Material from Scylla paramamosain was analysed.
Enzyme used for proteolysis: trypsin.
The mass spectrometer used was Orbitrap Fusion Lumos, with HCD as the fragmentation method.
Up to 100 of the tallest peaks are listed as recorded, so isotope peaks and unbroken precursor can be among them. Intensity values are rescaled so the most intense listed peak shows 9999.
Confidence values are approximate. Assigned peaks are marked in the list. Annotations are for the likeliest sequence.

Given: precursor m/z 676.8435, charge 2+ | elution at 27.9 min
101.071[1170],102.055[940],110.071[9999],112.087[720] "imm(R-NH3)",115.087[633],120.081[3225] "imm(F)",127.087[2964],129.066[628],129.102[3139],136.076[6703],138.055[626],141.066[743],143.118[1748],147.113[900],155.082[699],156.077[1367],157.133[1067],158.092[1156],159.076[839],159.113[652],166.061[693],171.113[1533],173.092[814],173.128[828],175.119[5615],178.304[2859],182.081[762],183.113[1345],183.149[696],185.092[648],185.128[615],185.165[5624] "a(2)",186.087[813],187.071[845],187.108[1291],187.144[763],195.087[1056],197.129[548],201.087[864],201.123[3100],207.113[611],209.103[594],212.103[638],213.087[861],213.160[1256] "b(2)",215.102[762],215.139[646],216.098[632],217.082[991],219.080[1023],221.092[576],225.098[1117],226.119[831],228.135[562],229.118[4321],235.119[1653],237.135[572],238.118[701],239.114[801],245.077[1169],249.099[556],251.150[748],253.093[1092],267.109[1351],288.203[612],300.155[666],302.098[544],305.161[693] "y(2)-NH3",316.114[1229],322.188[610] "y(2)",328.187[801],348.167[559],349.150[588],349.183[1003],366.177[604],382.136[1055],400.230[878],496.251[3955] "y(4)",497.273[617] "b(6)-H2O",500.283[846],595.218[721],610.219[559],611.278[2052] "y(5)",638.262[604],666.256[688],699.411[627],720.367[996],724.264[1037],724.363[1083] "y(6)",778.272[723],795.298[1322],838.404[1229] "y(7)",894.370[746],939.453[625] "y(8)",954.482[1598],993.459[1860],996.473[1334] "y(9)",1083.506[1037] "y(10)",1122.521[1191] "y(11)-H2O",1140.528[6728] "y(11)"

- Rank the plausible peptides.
  VIGSGTNLDSSRF (prob. 99%)

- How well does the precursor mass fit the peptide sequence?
  The calculated m/z equals 676.8439; accordingly, the error equals -0.6 ppm.